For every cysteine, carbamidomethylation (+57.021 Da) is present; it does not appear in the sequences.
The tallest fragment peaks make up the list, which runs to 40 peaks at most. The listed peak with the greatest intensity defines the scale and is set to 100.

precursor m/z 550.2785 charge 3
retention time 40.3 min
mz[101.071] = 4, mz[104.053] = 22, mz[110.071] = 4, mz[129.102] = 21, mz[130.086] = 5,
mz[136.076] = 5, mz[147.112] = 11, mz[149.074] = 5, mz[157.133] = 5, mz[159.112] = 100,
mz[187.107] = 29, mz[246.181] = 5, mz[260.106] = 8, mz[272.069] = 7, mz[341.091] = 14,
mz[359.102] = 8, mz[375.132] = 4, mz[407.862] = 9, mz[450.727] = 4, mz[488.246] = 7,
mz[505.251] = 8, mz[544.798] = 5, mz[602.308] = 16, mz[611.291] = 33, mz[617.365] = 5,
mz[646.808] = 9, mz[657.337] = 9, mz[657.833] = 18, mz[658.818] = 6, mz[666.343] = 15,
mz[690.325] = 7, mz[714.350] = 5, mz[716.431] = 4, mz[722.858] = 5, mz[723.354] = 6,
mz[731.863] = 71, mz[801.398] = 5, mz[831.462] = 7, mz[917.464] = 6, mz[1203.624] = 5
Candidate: SVMQDEKDVQDKVK
Confidence: 0.99
Runners-up: none
PTMs: none; Molecular formula: C68H117N19O26S; Theoretical neutral mass: 1647.8138 Da; Mass error: -0.1 ppm; Explained intensity: 73%; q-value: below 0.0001; Observed mass: 1647.814 Da
Labelled peaks: imm. Q (101.071), imm. M (104.053), y1-18 (129.102), y1-17 (130.086), y1 (147.112), a2 (159.112), b2 (187.107), y2 (246.181), int MQ (260.106), int MQD (375.132), y12(3+) (488.246), y9(2+) (544.798), y10(2+) (602.308), y5 (617.365), y11-18(2+) (657.337), y11-17(2+) (657.833), y11(2+) (666.343), y6 (716.431), y12-18(2+) (722.858), y12-17(2+) (723.354), y12(2+) (731.863), y7 (831.462), y10 (1203.624)

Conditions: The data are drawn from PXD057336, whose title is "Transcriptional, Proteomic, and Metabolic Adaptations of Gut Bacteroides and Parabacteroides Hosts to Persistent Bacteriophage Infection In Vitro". Digestion was done with trypsin. Fragmentation: HCD; instrument: Orbitrap Exploris 480.